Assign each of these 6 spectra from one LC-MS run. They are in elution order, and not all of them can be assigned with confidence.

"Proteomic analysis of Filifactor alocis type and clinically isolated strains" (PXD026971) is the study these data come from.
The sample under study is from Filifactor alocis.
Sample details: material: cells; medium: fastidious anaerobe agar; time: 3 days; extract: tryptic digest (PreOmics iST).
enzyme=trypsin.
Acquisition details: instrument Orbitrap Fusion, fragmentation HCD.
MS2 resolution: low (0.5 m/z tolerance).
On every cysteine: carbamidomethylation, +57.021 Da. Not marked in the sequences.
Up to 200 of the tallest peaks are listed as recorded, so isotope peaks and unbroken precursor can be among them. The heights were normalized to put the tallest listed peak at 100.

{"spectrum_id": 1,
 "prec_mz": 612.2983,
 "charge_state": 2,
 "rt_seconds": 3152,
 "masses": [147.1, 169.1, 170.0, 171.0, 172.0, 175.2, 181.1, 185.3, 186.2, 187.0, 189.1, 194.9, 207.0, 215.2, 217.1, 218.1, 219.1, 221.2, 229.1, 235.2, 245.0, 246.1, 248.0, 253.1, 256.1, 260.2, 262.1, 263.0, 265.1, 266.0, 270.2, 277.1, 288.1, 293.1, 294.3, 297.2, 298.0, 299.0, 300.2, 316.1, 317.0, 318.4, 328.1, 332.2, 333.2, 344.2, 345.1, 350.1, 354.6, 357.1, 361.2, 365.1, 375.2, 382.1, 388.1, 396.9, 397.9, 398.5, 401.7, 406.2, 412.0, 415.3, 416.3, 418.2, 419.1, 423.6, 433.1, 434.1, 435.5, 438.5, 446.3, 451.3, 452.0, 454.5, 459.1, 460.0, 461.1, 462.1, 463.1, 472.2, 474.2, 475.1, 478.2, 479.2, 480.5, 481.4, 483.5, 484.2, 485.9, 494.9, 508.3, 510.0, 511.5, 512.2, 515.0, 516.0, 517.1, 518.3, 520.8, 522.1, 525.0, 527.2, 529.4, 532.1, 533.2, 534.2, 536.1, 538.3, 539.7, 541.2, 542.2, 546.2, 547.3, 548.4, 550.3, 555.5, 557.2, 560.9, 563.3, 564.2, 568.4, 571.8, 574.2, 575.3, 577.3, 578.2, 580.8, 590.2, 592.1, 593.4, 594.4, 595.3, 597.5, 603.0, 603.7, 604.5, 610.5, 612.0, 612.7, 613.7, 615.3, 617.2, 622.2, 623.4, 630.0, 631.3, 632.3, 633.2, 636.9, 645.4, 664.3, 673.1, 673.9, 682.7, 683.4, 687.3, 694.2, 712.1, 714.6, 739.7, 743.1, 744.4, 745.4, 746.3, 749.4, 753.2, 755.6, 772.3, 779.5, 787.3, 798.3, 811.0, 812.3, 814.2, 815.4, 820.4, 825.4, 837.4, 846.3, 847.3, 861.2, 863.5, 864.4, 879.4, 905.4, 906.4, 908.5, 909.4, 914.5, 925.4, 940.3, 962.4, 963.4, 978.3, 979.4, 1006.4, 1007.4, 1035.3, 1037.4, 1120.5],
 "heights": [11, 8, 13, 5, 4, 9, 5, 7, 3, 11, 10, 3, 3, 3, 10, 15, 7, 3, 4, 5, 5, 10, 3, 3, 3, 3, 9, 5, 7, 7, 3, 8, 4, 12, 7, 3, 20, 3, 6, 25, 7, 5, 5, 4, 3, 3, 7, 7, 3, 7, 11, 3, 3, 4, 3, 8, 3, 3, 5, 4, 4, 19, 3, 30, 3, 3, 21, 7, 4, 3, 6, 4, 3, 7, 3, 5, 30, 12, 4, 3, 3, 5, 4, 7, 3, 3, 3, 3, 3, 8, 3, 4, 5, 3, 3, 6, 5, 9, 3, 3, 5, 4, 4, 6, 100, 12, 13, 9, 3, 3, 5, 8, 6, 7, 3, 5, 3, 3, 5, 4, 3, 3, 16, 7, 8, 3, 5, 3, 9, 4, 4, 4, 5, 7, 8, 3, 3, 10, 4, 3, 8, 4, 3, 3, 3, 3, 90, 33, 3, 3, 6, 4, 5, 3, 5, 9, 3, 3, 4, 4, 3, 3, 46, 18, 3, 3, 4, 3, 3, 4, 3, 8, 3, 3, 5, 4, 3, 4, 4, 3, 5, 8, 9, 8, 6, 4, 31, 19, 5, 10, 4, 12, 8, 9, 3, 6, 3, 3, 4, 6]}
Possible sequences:
* EGEYLVN[Deamidated]GSVR 98%
Formula: C52H82N14O20 | Theoretical neutral mass: 1222.5830 Da
Assigned peaks: 175.2: y1; 187.0: b2; 298.0: b3-H2O; 316.1: b3; 361.2: y3; 418.2: y4; 419.1: y4 iso1; 461.1: b4-H2O; 462.1: b4-H2O iso1; 479.2: b4; 533.2: y5; 534.2: y5 iso1; 574.2: b5-H2O; 575.3: b5-H2O iso1; 592.1: b5; 615.3: y6-NH3; 632.3: y6; 633.2: y6 iso1; 745.4: y7; 746.3: y7 iso1; 846.3: b8-NH3; 863.5: b8; 908.5: y8; 909.4: y8 iso1

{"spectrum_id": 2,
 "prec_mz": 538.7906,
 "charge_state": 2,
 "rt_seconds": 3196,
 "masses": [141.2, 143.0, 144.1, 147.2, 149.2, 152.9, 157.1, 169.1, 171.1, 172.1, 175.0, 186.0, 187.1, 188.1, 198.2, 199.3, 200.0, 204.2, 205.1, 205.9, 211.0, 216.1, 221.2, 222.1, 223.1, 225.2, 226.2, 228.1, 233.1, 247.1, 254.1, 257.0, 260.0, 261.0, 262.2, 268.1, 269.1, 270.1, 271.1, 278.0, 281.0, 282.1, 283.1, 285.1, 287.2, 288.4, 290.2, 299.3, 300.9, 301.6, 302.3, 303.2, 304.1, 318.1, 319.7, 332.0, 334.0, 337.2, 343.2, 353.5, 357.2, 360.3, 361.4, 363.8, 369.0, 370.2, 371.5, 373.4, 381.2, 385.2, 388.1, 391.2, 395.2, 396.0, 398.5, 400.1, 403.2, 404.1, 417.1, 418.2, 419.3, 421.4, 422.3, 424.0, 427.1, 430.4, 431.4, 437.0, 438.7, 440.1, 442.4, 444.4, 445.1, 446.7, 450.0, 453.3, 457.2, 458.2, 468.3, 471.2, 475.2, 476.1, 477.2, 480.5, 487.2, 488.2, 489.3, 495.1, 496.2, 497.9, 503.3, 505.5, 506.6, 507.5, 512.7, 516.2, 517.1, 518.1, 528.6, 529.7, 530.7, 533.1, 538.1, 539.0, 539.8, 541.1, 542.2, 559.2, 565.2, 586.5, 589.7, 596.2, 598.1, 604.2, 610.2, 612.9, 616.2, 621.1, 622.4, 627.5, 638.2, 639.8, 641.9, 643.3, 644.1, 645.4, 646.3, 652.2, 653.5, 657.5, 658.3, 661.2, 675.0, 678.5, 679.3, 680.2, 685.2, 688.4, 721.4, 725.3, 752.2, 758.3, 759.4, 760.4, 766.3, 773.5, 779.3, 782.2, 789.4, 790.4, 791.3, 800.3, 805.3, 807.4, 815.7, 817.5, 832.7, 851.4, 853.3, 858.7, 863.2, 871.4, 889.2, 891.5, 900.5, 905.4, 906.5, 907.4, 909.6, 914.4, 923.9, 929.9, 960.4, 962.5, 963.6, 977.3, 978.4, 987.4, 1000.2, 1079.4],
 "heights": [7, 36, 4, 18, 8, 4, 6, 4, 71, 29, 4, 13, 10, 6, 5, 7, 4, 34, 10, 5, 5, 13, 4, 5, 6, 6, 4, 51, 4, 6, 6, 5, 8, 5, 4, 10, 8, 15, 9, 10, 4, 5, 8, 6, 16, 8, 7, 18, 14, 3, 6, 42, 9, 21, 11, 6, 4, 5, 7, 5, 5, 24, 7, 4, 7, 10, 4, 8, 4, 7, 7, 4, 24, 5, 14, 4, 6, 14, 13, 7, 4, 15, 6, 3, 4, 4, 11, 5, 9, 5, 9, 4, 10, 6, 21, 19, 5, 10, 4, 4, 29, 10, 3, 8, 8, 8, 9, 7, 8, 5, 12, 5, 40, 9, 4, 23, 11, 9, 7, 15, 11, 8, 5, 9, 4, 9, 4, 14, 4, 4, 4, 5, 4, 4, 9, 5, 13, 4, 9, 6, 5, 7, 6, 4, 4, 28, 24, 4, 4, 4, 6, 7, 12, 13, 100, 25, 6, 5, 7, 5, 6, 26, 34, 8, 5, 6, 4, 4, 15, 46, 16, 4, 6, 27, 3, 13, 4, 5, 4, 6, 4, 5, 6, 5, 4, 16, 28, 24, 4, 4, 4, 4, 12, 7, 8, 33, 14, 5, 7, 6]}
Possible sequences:
* VAVQGFGN[Deamidated]VGK 95%
Formula: C48H77N13O15 | Theoretical neutral mass: 1075.5662 Da
Assigned peaks: 143.0: a2; 147.2: y1; 171.1: b2; 204.2: y2; 270.1: b3; 303.2: y3; 370.2: a4; 381.2: b4-NH3; 458.2: y5-NH3; 475.2: y5; 476.1: y5 iso1; 489.3: y10^2; 622.4: y6; 679.3: y7; 680.2: y7 iso1; 790.4: y8-NH3; 791.3: y8-NH3 iso1; 807.4: y8; 906.5: y9; 960.4: y10-NH3

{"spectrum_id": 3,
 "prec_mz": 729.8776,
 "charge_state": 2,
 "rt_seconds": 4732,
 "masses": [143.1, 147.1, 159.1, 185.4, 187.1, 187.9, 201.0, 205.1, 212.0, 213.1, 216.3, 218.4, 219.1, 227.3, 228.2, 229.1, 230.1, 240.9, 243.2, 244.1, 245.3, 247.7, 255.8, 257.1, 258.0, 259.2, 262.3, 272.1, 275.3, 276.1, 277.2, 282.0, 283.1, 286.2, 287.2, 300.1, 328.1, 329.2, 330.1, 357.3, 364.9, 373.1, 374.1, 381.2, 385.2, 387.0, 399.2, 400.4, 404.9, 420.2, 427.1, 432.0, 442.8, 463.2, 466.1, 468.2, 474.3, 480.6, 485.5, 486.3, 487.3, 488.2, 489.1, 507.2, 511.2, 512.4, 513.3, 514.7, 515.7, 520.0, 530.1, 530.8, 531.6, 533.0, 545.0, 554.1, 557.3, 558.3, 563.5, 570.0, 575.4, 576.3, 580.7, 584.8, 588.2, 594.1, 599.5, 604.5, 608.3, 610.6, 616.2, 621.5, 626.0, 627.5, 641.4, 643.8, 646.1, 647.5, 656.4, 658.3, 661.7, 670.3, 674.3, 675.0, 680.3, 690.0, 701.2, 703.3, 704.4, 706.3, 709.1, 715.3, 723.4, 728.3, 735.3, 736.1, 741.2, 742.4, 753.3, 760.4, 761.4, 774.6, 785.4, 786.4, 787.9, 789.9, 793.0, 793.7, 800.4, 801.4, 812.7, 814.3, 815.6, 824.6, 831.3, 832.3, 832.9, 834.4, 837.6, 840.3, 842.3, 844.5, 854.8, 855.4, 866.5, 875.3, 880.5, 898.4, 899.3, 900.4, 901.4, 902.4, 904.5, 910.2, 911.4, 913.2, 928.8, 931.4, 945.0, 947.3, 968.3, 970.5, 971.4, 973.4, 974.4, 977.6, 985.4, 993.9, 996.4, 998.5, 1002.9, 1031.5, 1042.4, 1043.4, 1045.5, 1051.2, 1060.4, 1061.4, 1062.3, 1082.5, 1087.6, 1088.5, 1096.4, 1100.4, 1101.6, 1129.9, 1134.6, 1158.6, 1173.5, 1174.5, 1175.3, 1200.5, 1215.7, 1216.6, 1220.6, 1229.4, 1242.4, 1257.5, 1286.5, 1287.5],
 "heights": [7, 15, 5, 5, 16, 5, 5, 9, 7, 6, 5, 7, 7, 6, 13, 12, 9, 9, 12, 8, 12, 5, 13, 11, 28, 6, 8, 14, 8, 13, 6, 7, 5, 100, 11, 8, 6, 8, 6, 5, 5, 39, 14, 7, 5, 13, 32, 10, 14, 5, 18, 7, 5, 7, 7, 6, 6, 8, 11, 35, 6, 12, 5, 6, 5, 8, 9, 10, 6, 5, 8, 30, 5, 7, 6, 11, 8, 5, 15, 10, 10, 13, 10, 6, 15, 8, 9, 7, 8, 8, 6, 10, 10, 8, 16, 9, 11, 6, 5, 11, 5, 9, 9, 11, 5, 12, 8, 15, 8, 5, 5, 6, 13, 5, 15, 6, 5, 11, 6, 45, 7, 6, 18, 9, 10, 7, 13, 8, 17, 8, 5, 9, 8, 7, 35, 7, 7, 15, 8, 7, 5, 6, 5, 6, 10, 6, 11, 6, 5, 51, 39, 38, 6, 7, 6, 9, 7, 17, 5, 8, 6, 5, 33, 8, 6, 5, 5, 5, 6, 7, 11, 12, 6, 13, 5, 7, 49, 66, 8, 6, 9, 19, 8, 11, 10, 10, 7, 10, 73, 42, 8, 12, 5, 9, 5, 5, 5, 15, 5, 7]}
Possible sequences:
* VWICN[Deamidated]GEILPTR 98%
Formula: C65H103N17O19S | Theoretical neutral mass: 1457.7337 Da
Assigned peaks: 159.1: W immonium; 258.0: a2 or y2-H2O; 276.1: y2; 286.2: b2; 373.1: y3; 374.1: y3 iso1; 381.2: b3-H2O; 399.2: b3; 400.4: b3 iso1; 468.2: y4-H2O; 486.3: y4; 487.3: y4 iso1; 530.8: y9^2; 674.3: b5; 785.4: y7; 786.4: y7 iso1; 842.3: b7-H2O; 900.4: y8; 973.4: b8; 1042.4: y9-H2O; 1043.4: y9-NH3; 1060.4: y9; 1173.5: y10; 1174.5: y10 iso1

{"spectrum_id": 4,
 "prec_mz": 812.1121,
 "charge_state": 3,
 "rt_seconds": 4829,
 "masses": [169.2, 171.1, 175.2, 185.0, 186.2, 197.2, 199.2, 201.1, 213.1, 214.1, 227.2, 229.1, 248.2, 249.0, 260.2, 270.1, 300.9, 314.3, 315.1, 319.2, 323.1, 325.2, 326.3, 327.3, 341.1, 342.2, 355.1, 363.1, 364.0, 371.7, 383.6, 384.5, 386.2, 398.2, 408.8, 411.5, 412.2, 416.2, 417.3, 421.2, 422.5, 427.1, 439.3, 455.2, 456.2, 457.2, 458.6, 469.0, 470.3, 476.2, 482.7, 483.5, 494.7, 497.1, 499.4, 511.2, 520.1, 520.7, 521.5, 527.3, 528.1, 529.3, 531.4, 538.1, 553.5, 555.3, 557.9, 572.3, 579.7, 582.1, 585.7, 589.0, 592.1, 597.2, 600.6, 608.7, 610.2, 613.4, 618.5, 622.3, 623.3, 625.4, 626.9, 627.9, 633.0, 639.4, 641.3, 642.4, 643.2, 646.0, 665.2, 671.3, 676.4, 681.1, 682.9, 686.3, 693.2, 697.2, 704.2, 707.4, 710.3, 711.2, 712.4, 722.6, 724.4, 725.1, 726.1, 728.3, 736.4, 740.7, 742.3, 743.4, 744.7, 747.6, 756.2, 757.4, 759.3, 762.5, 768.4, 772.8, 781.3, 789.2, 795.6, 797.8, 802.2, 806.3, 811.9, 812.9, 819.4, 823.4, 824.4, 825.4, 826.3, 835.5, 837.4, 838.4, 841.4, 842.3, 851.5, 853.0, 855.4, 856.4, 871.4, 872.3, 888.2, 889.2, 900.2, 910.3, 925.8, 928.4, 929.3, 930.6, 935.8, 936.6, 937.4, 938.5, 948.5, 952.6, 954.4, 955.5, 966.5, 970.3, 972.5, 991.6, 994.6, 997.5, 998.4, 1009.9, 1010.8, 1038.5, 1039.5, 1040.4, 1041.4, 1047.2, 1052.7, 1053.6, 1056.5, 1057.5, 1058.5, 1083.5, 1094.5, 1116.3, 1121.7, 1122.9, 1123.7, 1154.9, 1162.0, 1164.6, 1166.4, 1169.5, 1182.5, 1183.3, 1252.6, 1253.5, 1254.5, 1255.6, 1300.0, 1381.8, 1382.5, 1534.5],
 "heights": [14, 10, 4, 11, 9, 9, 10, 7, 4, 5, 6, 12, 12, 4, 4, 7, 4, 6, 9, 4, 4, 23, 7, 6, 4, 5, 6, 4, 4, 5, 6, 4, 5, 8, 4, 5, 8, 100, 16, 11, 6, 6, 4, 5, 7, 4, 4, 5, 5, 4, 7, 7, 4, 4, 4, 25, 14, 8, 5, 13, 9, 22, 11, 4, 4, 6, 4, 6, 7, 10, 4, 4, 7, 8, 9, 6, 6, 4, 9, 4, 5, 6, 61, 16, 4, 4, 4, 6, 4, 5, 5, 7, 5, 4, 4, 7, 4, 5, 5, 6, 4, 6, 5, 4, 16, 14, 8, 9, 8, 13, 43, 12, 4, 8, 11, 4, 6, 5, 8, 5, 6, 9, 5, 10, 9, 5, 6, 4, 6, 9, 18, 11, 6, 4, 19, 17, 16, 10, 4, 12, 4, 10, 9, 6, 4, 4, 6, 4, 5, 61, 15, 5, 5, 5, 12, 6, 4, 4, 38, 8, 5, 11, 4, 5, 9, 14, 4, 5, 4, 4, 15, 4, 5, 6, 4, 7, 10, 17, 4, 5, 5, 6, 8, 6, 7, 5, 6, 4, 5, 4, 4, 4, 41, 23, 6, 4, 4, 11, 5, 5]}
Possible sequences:
* VVDANTAGIIVEPVQGEGGVIPATK 99%
Formula: C107H180N28O36 | Theoretical neutral mass: 2433.3115 Da
Assigned peaks: 171.1: a2; 248.2: y2; 398.2: y4-H2O; 416.2: y4; 417.3: y4 iso1; 511.2: y5-H2O; 527.3: b11^2; 529.3: y5; 626.9: y13^2; 671.3: b7; 710.3: b8-H2O; 724.4: y8-H2O; 728.3: b8; 740.7: y15^2; 742.3: y8; 743.4: y8 iso1; 797.8: y16^2; 823.4: b9-H2O; 841.4: b9; 842.3: b9 iso1; 871.4: y9; 872.3: y9 iso1; 928.4: y10; 929.3: y10 iso1; 937.4: b10-NH3; 938.5: b10-NH3 iso1; 954.4: b10; 955.5: b10 iso1; 1053.6: b11; 1056.5: y11; 1182.5: b12; 1252.6: y13; 1253.5: y13 iso1; 1381.8: y14

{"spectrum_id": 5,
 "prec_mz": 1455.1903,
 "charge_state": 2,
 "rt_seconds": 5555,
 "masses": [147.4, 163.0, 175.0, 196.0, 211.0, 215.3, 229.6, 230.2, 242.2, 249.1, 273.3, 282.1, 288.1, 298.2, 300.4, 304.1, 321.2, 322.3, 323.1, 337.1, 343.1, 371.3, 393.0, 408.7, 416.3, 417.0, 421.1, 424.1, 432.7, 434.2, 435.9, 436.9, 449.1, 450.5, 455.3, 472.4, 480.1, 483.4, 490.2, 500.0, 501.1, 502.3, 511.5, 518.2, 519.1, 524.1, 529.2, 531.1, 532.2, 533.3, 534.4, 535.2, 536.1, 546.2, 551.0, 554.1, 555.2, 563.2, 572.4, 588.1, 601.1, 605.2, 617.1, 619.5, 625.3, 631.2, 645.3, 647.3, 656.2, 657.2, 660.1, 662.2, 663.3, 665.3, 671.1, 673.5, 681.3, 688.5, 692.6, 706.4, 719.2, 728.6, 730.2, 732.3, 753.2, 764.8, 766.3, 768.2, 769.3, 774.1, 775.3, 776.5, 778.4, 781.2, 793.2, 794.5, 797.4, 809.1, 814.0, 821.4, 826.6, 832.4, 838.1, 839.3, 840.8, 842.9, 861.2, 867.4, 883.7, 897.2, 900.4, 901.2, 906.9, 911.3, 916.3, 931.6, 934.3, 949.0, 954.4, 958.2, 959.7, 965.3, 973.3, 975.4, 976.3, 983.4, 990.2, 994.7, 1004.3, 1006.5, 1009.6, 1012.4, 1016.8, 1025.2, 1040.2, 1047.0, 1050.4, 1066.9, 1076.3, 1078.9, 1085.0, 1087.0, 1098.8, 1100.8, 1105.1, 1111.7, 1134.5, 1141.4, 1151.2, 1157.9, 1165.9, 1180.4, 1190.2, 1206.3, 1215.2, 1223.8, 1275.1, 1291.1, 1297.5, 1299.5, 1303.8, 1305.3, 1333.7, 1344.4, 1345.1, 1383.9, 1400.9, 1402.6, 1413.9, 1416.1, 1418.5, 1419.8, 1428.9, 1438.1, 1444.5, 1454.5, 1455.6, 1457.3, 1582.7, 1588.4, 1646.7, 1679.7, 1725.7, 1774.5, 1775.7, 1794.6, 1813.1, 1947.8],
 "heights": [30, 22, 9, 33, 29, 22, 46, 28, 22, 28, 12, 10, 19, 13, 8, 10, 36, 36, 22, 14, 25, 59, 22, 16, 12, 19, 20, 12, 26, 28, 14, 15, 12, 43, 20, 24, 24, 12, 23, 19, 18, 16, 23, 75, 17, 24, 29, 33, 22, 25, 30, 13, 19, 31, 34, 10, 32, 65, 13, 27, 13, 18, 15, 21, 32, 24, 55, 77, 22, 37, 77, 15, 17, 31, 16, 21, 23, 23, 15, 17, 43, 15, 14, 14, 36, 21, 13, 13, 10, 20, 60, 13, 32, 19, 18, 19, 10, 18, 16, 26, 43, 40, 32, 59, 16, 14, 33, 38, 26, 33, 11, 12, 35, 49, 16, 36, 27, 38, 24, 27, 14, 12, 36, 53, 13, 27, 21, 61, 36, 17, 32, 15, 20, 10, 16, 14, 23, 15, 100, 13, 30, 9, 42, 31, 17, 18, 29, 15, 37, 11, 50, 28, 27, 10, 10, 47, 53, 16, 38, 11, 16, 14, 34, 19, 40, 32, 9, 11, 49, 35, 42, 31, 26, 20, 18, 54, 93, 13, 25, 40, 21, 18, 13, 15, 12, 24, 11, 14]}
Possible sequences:
* GYTQIETPMLENLDNLTNSEGGENLR picked at isotope +1 95%
Formula: C121H194N34O47S | Theoretical neutral mass: 2907.3556 Da
Assigned peaks: 175.0: y1; 288.1: y2; 304.1: b3-H2O; 322.3: b3; 531.1: y4; 546.2: b5-NH3; 563.2: b5; 588.1: y5; 645.3: y6; 774.1: y7; 775.3: b7-H2O; 793.2: b7; 861.2: y8; 975.4: y9; 976.3: y9 iso1; 1004.3: b9-NH3; 1076.3: y10; 1134.5: b10; 1418.5: y13

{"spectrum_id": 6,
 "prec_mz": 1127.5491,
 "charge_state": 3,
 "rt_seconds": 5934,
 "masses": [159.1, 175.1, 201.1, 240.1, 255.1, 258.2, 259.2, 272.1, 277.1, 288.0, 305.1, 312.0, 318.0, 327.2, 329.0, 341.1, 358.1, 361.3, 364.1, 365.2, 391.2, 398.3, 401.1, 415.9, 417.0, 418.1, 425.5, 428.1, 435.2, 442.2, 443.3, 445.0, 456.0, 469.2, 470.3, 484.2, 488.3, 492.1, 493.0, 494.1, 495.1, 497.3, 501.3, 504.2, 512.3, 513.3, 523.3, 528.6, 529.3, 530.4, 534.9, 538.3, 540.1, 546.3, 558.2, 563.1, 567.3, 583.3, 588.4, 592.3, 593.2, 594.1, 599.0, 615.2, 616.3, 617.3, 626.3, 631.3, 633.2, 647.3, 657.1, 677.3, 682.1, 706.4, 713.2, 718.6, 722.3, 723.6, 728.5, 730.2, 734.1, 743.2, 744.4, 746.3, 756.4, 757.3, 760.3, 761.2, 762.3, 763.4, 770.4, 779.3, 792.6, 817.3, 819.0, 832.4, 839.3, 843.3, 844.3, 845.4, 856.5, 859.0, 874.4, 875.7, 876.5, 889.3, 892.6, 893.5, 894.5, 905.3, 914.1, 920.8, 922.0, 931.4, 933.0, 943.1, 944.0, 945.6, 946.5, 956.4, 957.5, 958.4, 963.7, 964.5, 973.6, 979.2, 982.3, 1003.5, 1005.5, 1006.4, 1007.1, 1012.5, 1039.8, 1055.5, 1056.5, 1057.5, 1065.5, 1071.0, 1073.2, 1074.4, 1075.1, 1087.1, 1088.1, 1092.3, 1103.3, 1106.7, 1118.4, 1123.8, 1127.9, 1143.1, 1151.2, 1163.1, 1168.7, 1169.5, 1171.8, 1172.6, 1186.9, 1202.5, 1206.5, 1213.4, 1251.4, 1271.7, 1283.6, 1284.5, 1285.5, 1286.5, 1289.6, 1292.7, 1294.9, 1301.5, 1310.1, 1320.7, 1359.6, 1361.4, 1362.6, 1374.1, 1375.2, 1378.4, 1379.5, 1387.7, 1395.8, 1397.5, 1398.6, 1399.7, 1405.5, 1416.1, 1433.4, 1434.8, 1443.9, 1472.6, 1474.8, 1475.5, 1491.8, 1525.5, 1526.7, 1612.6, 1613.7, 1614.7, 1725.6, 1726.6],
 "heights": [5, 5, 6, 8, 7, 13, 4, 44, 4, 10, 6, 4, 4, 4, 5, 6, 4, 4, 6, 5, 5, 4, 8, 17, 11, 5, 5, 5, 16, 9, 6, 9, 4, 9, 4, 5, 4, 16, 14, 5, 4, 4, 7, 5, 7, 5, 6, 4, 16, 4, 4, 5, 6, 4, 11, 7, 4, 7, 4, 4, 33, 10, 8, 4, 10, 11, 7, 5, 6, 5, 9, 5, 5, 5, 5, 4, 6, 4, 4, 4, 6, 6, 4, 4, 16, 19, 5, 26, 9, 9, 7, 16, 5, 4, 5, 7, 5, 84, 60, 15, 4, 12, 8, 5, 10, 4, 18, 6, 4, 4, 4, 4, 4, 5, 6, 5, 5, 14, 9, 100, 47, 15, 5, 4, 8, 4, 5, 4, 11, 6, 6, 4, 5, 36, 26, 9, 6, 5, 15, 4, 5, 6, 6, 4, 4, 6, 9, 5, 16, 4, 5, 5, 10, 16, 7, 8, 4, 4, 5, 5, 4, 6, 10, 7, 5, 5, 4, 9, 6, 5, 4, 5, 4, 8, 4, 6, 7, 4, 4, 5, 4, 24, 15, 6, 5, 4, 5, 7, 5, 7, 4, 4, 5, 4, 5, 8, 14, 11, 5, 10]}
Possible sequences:
* SAEQISYIGNGEELYLSQNDLVISYTGYPR picked at isotope +1 45%
* SAEQISYIGN[Deamidated]GEELYLSQNDLVISYTGYPR 25%
* SAEQISYIGNGEELYLSQN[Deamidated]DLVISYTGYPR 15%
Assigned peaks, taking the likeliest candidate: 159.1: b2; 175.1: y1; 272.1: y2; 288.0: b3; 415.9: b4; 435.2: y3; 492.1: y4; 529.3: b5; 530.4: b5 iso1; 593.2: y5; 594.1: y5 iso1; 616.3: b6; 756.4: y6; 761.2: b7-H2O; 763.4: y13^2; 779.3: b7; 843.3: y7; 892.6: b8; 893.5: b8 iso1; 956.4: y8; 957.5: y8 iso1; 1055.5: y9; 1056.5: y9 iso1; 1168.7: y10; 1283.6: y11; 1284.5: y11 iso1; 1397.5: y12; 1398.6: y12 iso1; 1491.8: b14; 1612.6: y14